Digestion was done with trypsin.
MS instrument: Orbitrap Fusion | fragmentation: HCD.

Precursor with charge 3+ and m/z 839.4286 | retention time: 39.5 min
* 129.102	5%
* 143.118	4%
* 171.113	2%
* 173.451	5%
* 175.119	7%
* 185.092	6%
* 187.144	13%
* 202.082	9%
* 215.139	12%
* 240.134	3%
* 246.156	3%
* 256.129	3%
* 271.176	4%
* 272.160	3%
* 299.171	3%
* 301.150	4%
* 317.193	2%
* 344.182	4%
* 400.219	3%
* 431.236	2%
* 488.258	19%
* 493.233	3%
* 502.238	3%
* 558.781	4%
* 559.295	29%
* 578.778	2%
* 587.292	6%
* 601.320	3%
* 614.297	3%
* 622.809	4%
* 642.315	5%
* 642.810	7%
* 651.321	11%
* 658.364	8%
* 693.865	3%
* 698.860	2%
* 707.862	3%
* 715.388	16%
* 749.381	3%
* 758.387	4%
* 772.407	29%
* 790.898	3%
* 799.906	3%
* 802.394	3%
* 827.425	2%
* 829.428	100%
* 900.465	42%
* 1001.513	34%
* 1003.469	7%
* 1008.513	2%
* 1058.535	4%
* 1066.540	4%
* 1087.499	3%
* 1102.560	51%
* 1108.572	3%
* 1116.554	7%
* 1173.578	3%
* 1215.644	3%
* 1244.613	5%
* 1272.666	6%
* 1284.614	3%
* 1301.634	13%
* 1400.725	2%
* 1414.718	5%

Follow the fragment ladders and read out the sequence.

In neutral form, the 3+ precursor at m/z 839.4286 has a mass of 2515.264 Da.

In the y series, reading runs from the C-terminus and begins at water plus a proton (19.018):
y1 175.119: +156.101 = R
y2 246.156: +71.037 = A
y3 317.193: +71.037 = A
y4 431.236: +114.043 = N
y5 488.258: +57.022 = G
y6 559.295: +71.037 = A
y7 658.364: +99.069 = V
y8 715.388: +57.024 = G
y9 772.407: +57.019 = G
y10 829.428: +57.021 = G
y11 900.465: +71.037 = A
y12 1001.513: +101.048 = T
y13 1102.560: +101.047 = T
y14 1215.644: +113.084 = L/I
y15 1272.666: +57.022 = G
y? 1400.725: +128.059 = a gap that fits Q, or A + G (order open)
The gap from the last y ion to the whole peptide (MH+) is 1115.55, which corresponds to an open gap

b ladder (N-terminus first), start = proton (1.007):
b2 215.139: +214.132 = a gap that fits L/I + T (order open)
b3 344.182: +129.043 = E
b5 601.320: +257.138 = a gap that fits E + K, or R + T (order open)
b7 802.394: +201.074 = a gap that fits N + S (order open)
b9 1003.469: +201.075 = a gap that fits N + S (order open)
b10 1116.554: +113.085 = L/I
b11 1173.578: +57.024 = G
b12 1244.613: +71.035 = A
b13 1301.634: +57.021 = G
b14 1414.718: +113.084 = L/I

So far the sequence reads [214.132]E[257.138][201.074][201.075]LGAGLTTAGGGVAGNAAR, with masses in place of the unread parts. Mass does not tell L from I, so L stands for either.

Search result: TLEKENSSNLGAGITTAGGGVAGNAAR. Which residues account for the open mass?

TL weighs 214.132, for the gap of 214.132.
KE weighs 257.138, for the gap of 257.138.
NS weighs 201.075, for the gap of 201.074.
SN weighs 201.075, for the gap of 201.075.
The peptide's calculated mass is 2515.263 Da.

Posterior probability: 99%
Annotation: 829.428 is y10 | 1102.560 is y13 | 900.465 is y11 | 1001.513 is y12 | 559.295 is y6 | 772.407 is y9 | 488.258 is y5 | 715.388 is y8 | 1301.634 is b13 | 187.144 is a2 | 215.139 is b2 | 651.321 is b13²⁺ | 202.082 is internal NS | 658.364 is y7 | 642.810 is b13-NH3²⁺ | 175.119 is y1 | 1003.469 is b9 | 1116.554 is b10 | 1272.666 is y15 | 587.292 is b11²⁺ | 1414.718 is b14 | 642.315 is b13-H2O²⁺ | 1244.613 is b12 | 558.781 is b10²⁺ | 622.809 is b12²⁺ | 143.118 is internal LG-CO | 344.182 is b3 | 758.387 is b15²⁺ | 799.906 is b16-H2O²⁺ | 502.238 is b9²⁺ | 749.381 is b15-H2O²⁺ | 272.160 is internal GIT | 601.320 is b5 | 707.862 is b14²⁺ | 1173.578 is b11 | 614.297 is b12-NH3²⁺ | 299.171 is internal LGAG | 802.394 is b7 | 246.156 is y2 | 1284.614 is b13-NH3 | 1215.644 is y14 | 493.233 is b9-H2O²⁺ | 698.860 is b14-H2O²⁺ | 431.236 is y4 | 1400.725 is y17 | 578.778 is b11-NH3²⁺ | 171.113 is internal LG | 317.193 is y3